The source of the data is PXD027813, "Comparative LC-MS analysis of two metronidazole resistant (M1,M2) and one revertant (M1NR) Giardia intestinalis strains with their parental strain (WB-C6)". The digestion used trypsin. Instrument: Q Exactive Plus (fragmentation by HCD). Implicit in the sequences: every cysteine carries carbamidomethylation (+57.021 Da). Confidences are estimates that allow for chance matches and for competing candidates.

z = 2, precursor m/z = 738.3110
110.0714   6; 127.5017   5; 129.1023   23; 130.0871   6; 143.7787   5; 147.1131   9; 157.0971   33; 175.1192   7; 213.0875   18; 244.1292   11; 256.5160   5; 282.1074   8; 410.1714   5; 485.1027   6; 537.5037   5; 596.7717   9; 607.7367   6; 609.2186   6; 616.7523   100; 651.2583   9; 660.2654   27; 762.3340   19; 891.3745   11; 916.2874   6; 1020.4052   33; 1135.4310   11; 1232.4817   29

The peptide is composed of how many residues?
Residues: 13.

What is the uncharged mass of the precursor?
The value is 1474.607 Da, the product of (m/z − 1.00728) and 2.

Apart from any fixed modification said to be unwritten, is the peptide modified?
None to report.

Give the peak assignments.
147.1131 [y(1) +K] | 762.3340 [y(6)] | 891.3745 [y(7) +E] | 1020.4052 [y(8) +E] | 1135.4310 [y(9) +D] | 1232.4817 [y(10) +P] | 616.7523 [y(10)++] | 660.2654 [y(11)++ +S] | 157.0971 [b(2) +VG] | 244.1292 [b(3) +S] | 130.0871 [y(1)-NH3] | 607.7367 [y(10)-H2O++] | 651.2583 [y(11)-H2O++] | 129.1023 [a(2)] | 213.0875 [internal-PD]

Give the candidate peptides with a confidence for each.
VGSPDEEDNEQEK, probability 0.99

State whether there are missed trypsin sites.
The peptide contains none.

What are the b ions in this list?
b2 and b3.